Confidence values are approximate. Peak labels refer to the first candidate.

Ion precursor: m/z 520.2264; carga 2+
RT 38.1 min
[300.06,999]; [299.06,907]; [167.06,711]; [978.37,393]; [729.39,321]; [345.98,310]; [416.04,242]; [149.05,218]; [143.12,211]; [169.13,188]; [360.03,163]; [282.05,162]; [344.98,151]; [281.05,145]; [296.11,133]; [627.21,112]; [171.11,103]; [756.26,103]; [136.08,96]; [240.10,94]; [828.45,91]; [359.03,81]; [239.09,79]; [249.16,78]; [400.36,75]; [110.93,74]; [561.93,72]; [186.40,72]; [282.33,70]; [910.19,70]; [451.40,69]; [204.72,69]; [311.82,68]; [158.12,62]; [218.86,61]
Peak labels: 143.12 (a2), 171.11 (b2), 296.11 (y2), 627.21 (y5), 756.26 (y6)
Proposed peptide: GLLESEDC[Methylthio]K (0.90)
Mods: methylthio (MMTS) blocking on C8
Elemental formula: C41H70N10O17S2
Precursor mass error: +2.0 ppm
Intensity explained: 10%
Bonds covered: 4 of 8
Precursor neutral mass: 1038.438 Da

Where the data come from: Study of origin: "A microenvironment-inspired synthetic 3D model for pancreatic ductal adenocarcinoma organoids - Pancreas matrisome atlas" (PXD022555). Species of origin: Mus musculus. Sample details: strain: C57BL/6; material: pancreas; health: normal; extract: extracellular matrix proteins. Proteolysis was carried out with trypsin. The mass spectrometer was Q Exactive HF-X.